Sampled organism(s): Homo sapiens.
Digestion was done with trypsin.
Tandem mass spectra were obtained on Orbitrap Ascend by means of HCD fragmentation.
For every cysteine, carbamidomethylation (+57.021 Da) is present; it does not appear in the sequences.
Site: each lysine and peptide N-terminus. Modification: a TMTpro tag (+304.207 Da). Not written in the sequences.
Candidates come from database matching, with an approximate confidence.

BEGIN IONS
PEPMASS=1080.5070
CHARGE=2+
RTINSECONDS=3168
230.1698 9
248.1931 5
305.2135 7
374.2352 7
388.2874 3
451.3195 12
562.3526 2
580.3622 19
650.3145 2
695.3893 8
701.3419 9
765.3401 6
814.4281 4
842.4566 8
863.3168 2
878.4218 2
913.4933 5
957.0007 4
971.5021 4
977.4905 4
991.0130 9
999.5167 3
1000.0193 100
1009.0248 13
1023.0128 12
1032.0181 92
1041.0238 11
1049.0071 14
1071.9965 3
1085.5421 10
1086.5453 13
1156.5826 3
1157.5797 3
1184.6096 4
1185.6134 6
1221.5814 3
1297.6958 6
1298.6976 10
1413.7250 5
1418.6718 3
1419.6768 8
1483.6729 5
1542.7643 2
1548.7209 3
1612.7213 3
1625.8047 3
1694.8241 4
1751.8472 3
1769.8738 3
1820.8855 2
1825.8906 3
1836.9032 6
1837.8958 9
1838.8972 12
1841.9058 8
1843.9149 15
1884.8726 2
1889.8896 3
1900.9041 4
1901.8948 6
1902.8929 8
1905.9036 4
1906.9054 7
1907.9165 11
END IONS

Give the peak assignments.
451.3195 y1, 580.3622 y2, 695.3893 y3, 842.4566 y4, 971.5021 y5, 1085.5421 y6, 1184.6096 y7, 1297.6958 y8, 863.3168 b4, 562.3526 y2-H2O, 650.3145 b3-H3PO4, 765.3401 b4-H3PO4, 878.4218 b5-H3PO4, 977.4905 b6-H3PO4, 1071.9965 p-NH3(2+), 305.2135 whole tag, 1086.5453 y6 M+1

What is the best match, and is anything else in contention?
S[Phospho]M[Oxidation]EDLVNEFDEK (0.99)

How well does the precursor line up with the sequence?
Against the calculated m/z of 1080.5068, the error is +0.2 ppm.

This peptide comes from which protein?
Fasciculation and elongation protein zeta-1 (FEZ1, Q99689), residues 58 to 69.

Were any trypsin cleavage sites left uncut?
No site was missed.